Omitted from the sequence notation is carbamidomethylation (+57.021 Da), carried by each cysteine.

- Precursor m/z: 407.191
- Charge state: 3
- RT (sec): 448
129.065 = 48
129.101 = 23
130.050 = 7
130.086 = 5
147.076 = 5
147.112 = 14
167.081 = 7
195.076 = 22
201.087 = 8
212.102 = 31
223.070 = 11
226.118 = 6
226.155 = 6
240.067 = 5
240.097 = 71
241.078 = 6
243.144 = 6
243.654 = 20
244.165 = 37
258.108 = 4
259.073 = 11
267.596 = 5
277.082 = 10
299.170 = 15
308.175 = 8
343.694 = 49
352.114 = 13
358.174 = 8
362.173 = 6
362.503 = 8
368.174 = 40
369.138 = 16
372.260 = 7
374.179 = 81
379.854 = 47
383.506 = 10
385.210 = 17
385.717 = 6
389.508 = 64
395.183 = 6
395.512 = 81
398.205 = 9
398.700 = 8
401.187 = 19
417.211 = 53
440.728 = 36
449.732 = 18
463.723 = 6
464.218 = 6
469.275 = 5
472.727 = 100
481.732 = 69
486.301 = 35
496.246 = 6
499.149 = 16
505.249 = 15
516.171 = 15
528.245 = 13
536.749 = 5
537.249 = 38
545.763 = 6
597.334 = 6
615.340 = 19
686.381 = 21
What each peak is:
- 147.11: y1 +K
- 244.17: y2 +P
- 372.26: y3 +K
- 486.30: y4 +N
- 243.65: y4++
- 615.34: y5 +E
- 308.18: y5++
- 686.38: y6 +A
- 343.69: y6++
- 417.21: y7++ +M(+15.99)
- 481.73: y8++ +E
- 545.76: y9++ +Q
- 258.11: b2 +EQ
- 129.10: y1-H2O
- 130.09: y1-NH3
- 226.16: y2-H2O
- 469.28: y4-NH3
- 597.33: y5-H2O
- 299.17: y5-H2O++
- 385.21: y7-CH4SO++
- 449.73: y8-CH4SO++
- 472.73: y8-H2O++
- 537.25: y9-NH3++
- 240.10: b2-H2O
- 241.08: b2-NH3
- 369.14: b3-H2O
- 516.17: b4-H2O
- 401.19: prec-H2O+++
- 201.09: int. AE
- 243.14: int. NK
- 259.07: int. EM(+15.99)-H2O
- 277.08: int. EM(+15.99)
First choice: EQEM(+15.99)AENKPK
Confidence in the match: 99%
Also possible: none
Elemental formula: C49H82N14O20S
Calculated mass: 1218.5551 Da
Explained intensity: 54%
Backbone bonds with an ion: 9 of 9
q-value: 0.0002
Precursor neutral mass: 1218.551 Da
Residues whose order the peaks leave open: none

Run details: This sample is of Mus musculus origin. Experimental condition: strain: C57BL/6N; extract: nuclear lysate immunoprecipitation. Digest: trypsin. How were the spectra acquired? On Orbitrap Exploris 480, using HCD.